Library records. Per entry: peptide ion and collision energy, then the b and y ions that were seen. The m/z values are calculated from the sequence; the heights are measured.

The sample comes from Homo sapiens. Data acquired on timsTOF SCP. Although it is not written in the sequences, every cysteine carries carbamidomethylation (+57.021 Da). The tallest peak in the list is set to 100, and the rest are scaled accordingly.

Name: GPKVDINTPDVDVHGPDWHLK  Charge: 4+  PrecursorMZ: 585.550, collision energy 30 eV
* m=283.176;h=56.1 (b_3)
* m=362.703;h=53.0 (b_7 2+)
* m=382.245;h=12.2 (b_4)
* m=397.256;h=53.7 (y_3)
* m=497.272;h=100.0 (b_5)
* m=544.785;h=48.8 (y_9 2+)
* m=583.335;h=26.2 (y_4)
* m=602.299;h=54.2 (y_10 2+)
* m=610.356;h=62.8 (b_6)
* m=651.833;h=90.2 (y_11 2+)
* m=709.347;h=43.9 (y_12 2+)
* m=724.399;h=24.4 (b_7)
* m=757.873;h=62.2 (y_13 2+)
* m=795.415;h=45.1 (y_6)
* m=825.446;h=30.5 (b_8)
* m=852.436;h=41.5 (y_7)
* m=989.495;h=14.6 (y_8)
* m=1029.008;h=31.7 (y_18 2+)
* m=1203.591;h=43.3 (y_10)

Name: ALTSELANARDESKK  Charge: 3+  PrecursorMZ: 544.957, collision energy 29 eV
* m=286.176;h=56.9 (b_3)
* m=362.240;h=21.5 (y_3)
* m=474.249;h=32.8 (y_8 2+)
* m=491.282;h=65.3 (y_4)
* m=502.251;h=32.5 (b_5)
* m=509.767;h=44.2 (y_9 2+)
* m=566.309;h=46.0 (y_10 2+)
* m=615.335;h=18.2 (b_6)
* m=630.831;h=54.0 (y_11 2+)
* m=674.347;h=78.1 (y_12 2+)
* m=686.372;h=27.4 (b_7)
* m=724.871;h=100.0 (y_13 2+)
* m=762.410;h=21.9 (y_6)
* m=781.413;h=29.2 (y_14 2+)
* m=833.448;h=38.0 (y_7)
* m=1018.528;h=24.1 (y_9)
* m=1131.612;h=8.4 (y_10)

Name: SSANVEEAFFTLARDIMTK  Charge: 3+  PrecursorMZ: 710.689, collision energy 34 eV
* m=360.151;h=100.0 (b_4)
* m=379.201;h=80.5 (y_3)
* m=459.220;h=47.1 (b_5)
* m=598.329;h=50.4 (y_10 2+)
* m=707.382;h=79.7 (y_12 2+)
* m=771.903;h=50.4 (y_13 2+)
* m=836.424;h=65.0 (y_14 2+)
* m=942.980;h=97.6 (y_16 2+)
* m=978.498;h=71.5 (y_17 2+)

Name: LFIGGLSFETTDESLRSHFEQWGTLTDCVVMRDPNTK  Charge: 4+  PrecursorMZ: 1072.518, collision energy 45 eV
* m=261.160;h=100.0 (b_2)
* m=374.244;h=39.6 (b_3)
* m=459.256;h=54.0 (y_4)
* m=488.287;h=28.7 (b_5)
* m=601.371;h=23.8 (b_6)
* m=730.384;h=38.1 (y_6)

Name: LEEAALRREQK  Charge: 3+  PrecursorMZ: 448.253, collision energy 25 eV
* m=243.134;h=13.3 (b_2)
* m=275.171;h=17.1 (y_2)
* m=358.712;h=24.3 (y_5 2+)
* m=486.291;h=26.5 (y_8 2+)
* m=514.251;h=19.1 (b_5)
* m=534.793;h=15.3 (b_9 2+)
* m=550.812;h=100.0 (y_9 2+)
* m=615.333;h=95.8 (y_10 2+)

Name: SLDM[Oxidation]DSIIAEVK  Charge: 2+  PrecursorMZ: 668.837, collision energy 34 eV
* m=246.181;h=65.9 (y_2)
* m=316.150;h=43.4 (b_3)
* m=375.224;h=54.6 (y_3)
* m=446.261;h=77.1 (y_4)
* m=463.186;h=49.3 (b_4)
* m=559.345;h=66.8 (y_5)
* m=578.213;h=100.0 (b_5)
* m=665.245;h=69.3 (b_6)
* m=672.429;h=57.6 (y_6)
* m=759.461;h=58.1 (y_7)
* m=778.329;h=21.0 (b_7)
* m=874.488;h=32.7 (y_8)
* m=891.413;h=16.6 (b_8)
* m=1021.523;h=51.7 (y_9)
* m=1136.550;h=16.6 (y_10)

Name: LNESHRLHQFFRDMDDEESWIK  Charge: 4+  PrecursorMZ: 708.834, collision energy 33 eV
* m=260.197;h=60.0 (y_2)
* m=357.177;h=60.0 (b_3)
* m=446.276;h=30.3 (y_3)
* m=494.260;h=71.0 (b_8 2+)
* m=533.308;h=24.1 (y_4)
* m=705.357;h=62.1 (b_11 2+)
* m=791.393;h=57.2 (y_6)
* m=923.409;h=100.0 (y_14 2+)
* m=991.939;h=41.4 (y_15 2+)

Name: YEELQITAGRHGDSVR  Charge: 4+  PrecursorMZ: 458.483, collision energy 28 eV
* m=293.113;h=17.6 (b_2)
* m=361.219;h=55.5 (y_3)
* m=422.156;h=35.2 (b_3)
* m=442.228;h=27.4 (y_8 2+)
* m=476.246;h=20.3 (y_4)
* m=477.747;h=71.6 (y_9 2+)
* m=528.271;h=100.0 (y_10 2+)
* m=533.268;h=51.4 (y_5)
* m=535.240;h=20.3 (b_4)
* m=581.299;h=23.5 (b_10 2+)
* m=584.813;h=21.3 (y_11 2+)
* m=648.842;h=42.1 (y_12 2+)
* m=649.828;h=29.6 (b_11 2+)
* m=663.298;h=29.3 (b_5)
* m=670.327;h=19.8 (y_6)
* m=705.384;h=34.2 (y_13 2+)
* m=776.383;h=10.0 (b_6)
* m=883.449;h=5.6 (y_8)

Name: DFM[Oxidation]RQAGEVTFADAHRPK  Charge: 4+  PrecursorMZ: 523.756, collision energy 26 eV
* m=397.717;h=61.4 (y_7 2+)
* m=400.267;h=41.4 (y_3)
* m=410.138;h=68.6 (b_3)
* m=471.251;h=76.4 (y_8 2+)
* m=521.775;h=100.0 (y_9 2+)
* m=537.326;h=51.4 (y_4)
* m=571.309;h=95.7 (y_10 2+)
* m=608.363;h=29.3 (y_5)
* m=664.341;h=77.1 (y_12 2+)
* m=694.298;h=46.4 (b_5)
* m=699.860;h=60.7 (y_13 2+)
* m=723.390;h=26.4 (y_6)
* m=763.889;h=43.6 (y_14 2+)
* m=794.427;h=87.8 (y_7)
* m=822.356;h=55.7 (b_7)
* m=941.495;h=44.3 (y_8)
* m=951.399;h=55.7 (b_8)
* m=1042.543;h=59.3 (y_9)
* m=1050.467;h=36.4 (b_9)

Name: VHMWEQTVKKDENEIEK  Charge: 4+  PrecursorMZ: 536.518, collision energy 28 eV
* m=237.135;h=52.0 (b_2)
* m=368.175;h=49.7 (b_3)
* m=389.239;h=58.9 (y_3)
* m=502.748;h=41.6 (y_8 2+)
* m=506.239;h=100.0 (b_8 2+)
* m=518.282;h=50.3 (y_4)
* m=554.254;h=48.0 (b_4)
* m=566.796;h=85.5 (y_9 2+)
* m=570.287;h=49.7 (b_9 2+)
* m=616.330;h=82.7 (y_10 2+)
* m=632.325;h=43.4 (y_5)
* m=666.854;h=43.4 (y_11 2+)
* m=683.297;h=47.4 (b_5)
* m=730.883;h=48.0 (y_12 2+)
* m=761.368;h=22.0 (y_6)
* m=795.404;h=87.8 (y_13 2+)
* m=811.356;h=31.8 (b_6)
* m=888.444;h=57.2 (y_14 2+)
* m=953.964;h=65.3 (y_15 2+)

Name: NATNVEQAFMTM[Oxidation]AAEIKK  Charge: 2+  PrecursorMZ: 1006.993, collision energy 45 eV
* m=388.292;h=28.4 (y_3)
* m=401.178;h=100.0 (b_4)
* m=500.246;h=83.6 (b_5)
* m=517.334;h=57.5 (y_4)
* m=588.372;h=52.2 (y_5)
* m=629.289;h=47.0 (b_6)
* m=659.409;h=51.5 (y_6)
* m=757.348;h=46.3 (b_7)

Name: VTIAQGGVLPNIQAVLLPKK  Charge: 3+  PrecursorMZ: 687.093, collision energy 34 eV
* m=275.208;h=24.3 (y_2)
* m=314.207;h=34.6 (b_3)
* m=372.261;h=65.4 (y_3)
* m=384.771;h=34.6 (y_7 2+)
* m=385.245;h=46.2 (b_4)
* m=448.800;h=54.1 (y_8 2+)
* m=485.345;h=35.3 (y_4)
* m=505.342;h=35.6 (y_9 2+)
* m=513.303;h=41.4 (b_5)
* m=570.325;h=26.7 (b_6)
* m=598.429;h=38.0 (y_5)
* m=610.890;h=58.5 (y_11 2+)
* m=627.346;h=24.7 (b_7)
* m=667.432;h=55.1 (y_12 2+)
* m=697.497;h=70.2 (y_6)
* m=716.966;h=37.0 (y_13 2+)
* m=726.414;h=63.0 (b_8)
* m=745.477;h=43.5 (y_14 2+)
* m=768.534;h=100.0 (y_7)
* m=773.988;h=33.9 (y_15 2+)
* m=838.017;h=45.2 (y_16 2+)
* m=839.499;h=35.3 (b_9)
* m=873.535;h=65.4 (y_17 2+)
* m=896.593;h=41.4 (y_8)
* m=930.077;h=37.0 (y_18 2+)
* m=936.551;h=19.5 (b_10)
* m=980.601;h=27.4 (y_19 2+)
* m=1009.677;h=13.4 (y_9)
* m=1050.594;h=39.7 (b_11)
* m=1123.720;h=7.9 (y_10)
* m=1220.772;h=42.1 (y_11)

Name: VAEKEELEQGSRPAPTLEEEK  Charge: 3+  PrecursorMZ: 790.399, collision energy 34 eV
* m=276.155;h=80.2 (y_2)
* m=428.250;h=62.1 (b_4)
* m=557.293;h=46.6 (b_5)
* m=678.841;h=80.2 (b_12 2+)
* m=686.336;h=41.4 (b_6)
* m=799.420;h=44.0 (b_7)
* m=845.425;h=100.0 (y_7)
* m=918.479;h=61.2 (b_17 2+)
* m=971.474;h=64.6 (y_17 2+)
* m=1056.521;h=79.3 (b_9)
* m=1100.042;h=62.1 (y_19 2+)
* m=1112.042;h=60.4 (b_20 2+)